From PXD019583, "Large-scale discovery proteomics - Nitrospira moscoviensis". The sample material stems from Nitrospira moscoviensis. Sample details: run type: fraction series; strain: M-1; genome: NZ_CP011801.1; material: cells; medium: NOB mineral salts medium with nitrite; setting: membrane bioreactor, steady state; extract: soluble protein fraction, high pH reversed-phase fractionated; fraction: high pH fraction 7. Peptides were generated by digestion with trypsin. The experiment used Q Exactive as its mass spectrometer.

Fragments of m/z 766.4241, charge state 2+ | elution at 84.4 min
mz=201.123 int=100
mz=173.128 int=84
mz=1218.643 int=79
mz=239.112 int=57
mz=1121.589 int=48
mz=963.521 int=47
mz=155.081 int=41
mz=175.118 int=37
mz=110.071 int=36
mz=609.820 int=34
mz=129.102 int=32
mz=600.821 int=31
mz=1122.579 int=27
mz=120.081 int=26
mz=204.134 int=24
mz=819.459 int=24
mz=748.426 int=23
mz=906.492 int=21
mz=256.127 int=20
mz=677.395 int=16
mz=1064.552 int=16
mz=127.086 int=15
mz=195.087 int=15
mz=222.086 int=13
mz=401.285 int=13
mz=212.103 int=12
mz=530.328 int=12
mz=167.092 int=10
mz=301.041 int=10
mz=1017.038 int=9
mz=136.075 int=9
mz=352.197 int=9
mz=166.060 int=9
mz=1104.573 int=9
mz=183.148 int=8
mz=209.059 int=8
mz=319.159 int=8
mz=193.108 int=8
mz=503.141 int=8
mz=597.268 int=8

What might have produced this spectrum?
SLLPGTGSAAFELIR
Estimated probability: 99%
Other possibilities: none close

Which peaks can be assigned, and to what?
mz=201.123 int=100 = b2+
mz=173.128 int=84 = a2+
mz=1218.643 int=79 = y12+
mz=239.112 int=57 = ?
mz=1121.589 int=48 = y11+
mz=963.521 int=47 = y9+
mz=155.081 int=41 = internal-PG
mz=175.118 int=37 = y1+
mz=110.071 int=36 = ?
mz=609.820 int=34 = y12++
mz=129.102 int=32 = ?
mz=600.821 int=31 = y12-H2O++
mz=1122.579 int=27 = ?
mz=120.081 int=26 = immonium F
mz=204.134 int=24 = ?
mz=819.459 int=24 = ?
mz=748.426 int=23 = y6+
mz=906.492 int=21 = y8+
mz=256.127 int=20 = internal-PGT
mz=677.395 int=16 = y5+
mz=1064.552 int=16 = ?
mz=127.086 int=15 = internal-PG-CO
mz=195.087 int=15 = ?
mz=222.086 int=13 = ?
mz=401.285 int=13 = y3+
mz=212.103 int=12 = ?
mz=530.328 int=12 = y4+
mz=167.092 int=10 = ?
mz=301.041 int=10 = ?
mz=1017.038 int=9 = ?
mz=136.075 int=9 = ?
mz=352.197 int=9 = ?
mz=166.060 int=9 = ?
mz=1104.573 int=9 = y11-NH3+
mz=183.148 int=8 = ?
mz=209.059 int=8 = ?
mz=319.159 int=8 = ?
mz=193.108 int=8 = ?
mz=503.141 int=8 = ?
mz=597.268 int=8 = ?

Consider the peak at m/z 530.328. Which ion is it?
The signal at m/z 530.328 is annotated y4+: the last 4 residues (ELIR), charge 1+.

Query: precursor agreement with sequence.
The theoretical m/z is 766.4276, which gives an error of -4.5 ppm.